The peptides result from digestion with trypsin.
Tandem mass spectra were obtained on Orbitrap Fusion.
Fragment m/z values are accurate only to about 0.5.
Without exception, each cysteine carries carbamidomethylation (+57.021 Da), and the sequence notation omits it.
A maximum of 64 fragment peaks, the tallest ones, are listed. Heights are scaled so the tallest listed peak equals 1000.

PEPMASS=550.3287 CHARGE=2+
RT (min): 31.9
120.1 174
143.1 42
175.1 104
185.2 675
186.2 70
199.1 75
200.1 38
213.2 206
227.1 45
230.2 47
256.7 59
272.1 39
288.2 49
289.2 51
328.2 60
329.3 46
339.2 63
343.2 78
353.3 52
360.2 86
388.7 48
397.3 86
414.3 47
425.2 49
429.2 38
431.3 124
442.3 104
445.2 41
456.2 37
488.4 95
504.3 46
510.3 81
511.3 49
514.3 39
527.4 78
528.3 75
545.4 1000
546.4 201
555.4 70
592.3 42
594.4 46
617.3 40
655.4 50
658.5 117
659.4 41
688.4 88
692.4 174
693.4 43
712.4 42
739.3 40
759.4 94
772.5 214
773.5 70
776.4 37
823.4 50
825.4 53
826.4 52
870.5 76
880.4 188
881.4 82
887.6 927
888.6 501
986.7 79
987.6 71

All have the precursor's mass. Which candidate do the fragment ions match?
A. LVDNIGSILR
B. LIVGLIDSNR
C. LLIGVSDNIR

Chosen: A (LVDNIGSILR). The counts of b and y ions that match are 13 for A, 4 for B and 5 for C.

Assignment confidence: very high, 99%
What each peak is: y_1 at 175.1; a_2 at 185.2; b_2 at 213.2; y_2 at 288.2; b_3 at 328.2; a_4 at 414.3; b_4-17 at 425.2; b_4 at 442.3; y_4 at 488.4; y_5 at 545.4; y_5 M+1 at 546.4; b_5 at 555.4; b_6-18 at 594.4; y_6 at 658.5; y_6 M+1 at 659.4; y_7 at 772.5; y_7 M+1 at 773.5; y_8-17 at 870.5; y_8 at 887.6; y_8 M+1 at 888.6; y_9 at 986.7